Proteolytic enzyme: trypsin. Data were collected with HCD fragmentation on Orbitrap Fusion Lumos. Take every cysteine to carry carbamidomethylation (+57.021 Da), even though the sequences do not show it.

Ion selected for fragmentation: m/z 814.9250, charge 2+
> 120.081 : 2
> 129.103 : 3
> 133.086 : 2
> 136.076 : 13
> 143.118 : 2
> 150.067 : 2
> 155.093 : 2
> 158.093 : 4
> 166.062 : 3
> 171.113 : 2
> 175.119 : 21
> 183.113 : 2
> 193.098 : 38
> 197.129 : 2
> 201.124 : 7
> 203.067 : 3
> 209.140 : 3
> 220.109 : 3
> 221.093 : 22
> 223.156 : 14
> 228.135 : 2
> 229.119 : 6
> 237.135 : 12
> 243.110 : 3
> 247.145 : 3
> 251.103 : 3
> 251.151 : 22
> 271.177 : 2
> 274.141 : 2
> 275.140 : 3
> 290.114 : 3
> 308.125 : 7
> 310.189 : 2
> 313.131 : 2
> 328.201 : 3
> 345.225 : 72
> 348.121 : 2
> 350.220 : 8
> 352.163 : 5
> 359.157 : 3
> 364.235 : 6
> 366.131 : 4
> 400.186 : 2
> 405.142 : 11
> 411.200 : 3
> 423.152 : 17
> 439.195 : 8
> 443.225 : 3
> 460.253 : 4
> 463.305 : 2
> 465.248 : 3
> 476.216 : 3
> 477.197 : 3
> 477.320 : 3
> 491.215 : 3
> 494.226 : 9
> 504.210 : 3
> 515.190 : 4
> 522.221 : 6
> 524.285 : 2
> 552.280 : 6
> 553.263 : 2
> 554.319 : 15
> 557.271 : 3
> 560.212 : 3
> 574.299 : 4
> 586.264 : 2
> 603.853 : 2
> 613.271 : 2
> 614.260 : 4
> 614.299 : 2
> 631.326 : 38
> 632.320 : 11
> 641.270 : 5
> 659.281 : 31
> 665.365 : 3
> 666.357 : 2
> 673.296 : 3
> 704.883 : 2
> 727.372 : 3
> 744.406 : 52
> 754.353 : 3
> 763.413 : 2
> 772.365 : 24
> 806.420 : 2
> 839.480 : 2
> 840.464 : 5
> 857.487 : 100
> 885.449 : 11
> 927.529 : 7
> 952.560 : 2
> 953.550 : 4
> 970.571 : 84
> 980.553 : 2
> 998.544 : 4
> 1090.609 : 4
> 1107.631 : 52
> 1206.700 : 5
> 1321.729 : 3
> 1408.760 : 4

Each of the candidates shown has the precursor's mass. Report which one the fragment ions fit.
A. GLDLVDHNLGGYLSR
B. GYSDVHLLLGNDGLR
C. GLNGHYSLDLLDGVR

Answer: B

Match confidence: almost certain
Matched peaks: 175.12: y1, 345.23: y3, 460.25: y4, 574.30: y5, 744.41: y7, 857.49: y8, 970.57: y9, 1107.63: y10, 554.32: y10(2+), 1206.70: y11, 603.85: y11(2+), 1321.73: y12, 1408.76: y13, 704.88: y13(2+), 221.09: b2, 308.13: b3, 423.15: b4, 522.22: b5, 659.28: b6, 772.37: b7, 885.45: b8, 443.23: b8(2+), 158.09: y1-NH3, 271.18: y2-NH3, 328.20: y3-NH3, 557.27: y5-NH3, 727.37: y7-NH3, 839.48: y8-H2O, 840.46: y8-NH3, 952.56: y9-H2O, 953.55: y9-NH3, 1090.61: y10-NH3, 290.11: b3-H2O, 405.14: b4-H2O, 504.21: b5-H2O, 641.27: b6-H2O, 754.35: b7-H2O, 193.10: a2, 494.23: a5, 806.42: p-NH3(2+), 143.12: internal LG-CO, 171.11: internal LG, 203.07: internal SD, 209.14: internal VH-CO, 223.16: internal HL-CO, 237.14: internal VH, 251.10: internal YS, 251.15: internal HL, 348.12: internal YSD-H2O, 350.22: internal VHL, 352.16: internal DVH, 364.24: internal HLL, 366.13: internal YSD, 400.19: internal LGND, 439.20: internal SDVH, 463.31: internal VHLL, 465.25: internal DVHL, 477.32: internal HLLL, 136.08: immonium Y